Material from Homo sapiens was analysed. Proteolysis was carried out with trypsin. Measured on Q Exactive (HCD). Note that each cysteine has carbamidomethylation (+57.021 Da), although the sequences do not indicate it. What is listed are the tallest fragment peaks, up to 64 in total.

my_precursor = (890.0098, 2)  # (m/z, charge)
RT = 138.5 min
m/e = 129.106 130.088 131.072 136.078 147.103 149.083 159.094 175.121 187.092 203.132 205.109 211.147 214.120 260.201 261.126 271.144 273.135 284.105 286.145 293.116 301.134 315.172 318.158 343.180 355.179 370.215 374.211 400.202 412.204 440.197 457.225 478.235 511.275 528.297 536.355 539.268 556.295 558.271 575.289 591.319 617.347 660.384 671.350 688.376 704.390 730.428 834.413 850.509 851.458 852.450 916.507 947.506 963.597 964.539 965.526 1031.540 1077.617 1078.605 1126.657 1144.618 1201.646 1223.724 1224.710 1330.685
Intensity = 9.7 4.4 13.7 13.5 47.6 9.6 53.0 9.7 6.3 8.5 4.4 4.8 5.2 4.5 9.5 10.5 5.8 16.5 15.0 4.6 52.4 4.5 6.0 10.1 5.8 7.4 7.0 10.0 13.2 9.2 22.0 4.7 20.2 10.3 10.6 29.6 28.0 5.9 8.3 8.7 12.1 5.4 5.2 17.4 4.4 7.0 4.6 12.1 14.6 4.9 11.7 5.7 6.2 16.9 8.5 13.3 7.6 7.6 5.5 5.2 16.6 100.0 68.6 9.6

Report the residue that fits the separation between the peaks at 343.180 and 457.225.
The two peaks differ by 114.045; this matches asparagine (N), residue mass 114.043.

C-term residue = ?
Lysine, symbol K.

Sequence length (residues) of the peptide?
Peptide length = 15 residues.

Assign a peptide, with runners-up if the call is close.
GVWNVPYISNIYLIK
Confidence: confident

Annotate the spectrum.
1223.724 y10, 159.094 imm. W, 539.268 b5-NH3, 556.295 b5, 457.225 b4, 688.376 PYISNI internal, 136.078 imm. Y, 850.509 y7, 536.355 y4, 528.297 a5, 343.180 b3, 400.202 VWN internal, 129.106 a2, 440.197 b4-NH3, 575.289 PYISN internal, 374.211 PYI internal, 963.597 y8, 1126.657 y9, 478.235 YISN internal, 315.172 ISN internal, 260.201 y2, 130.088 y1-NH3

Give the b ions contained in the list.
b3, b4 and b5.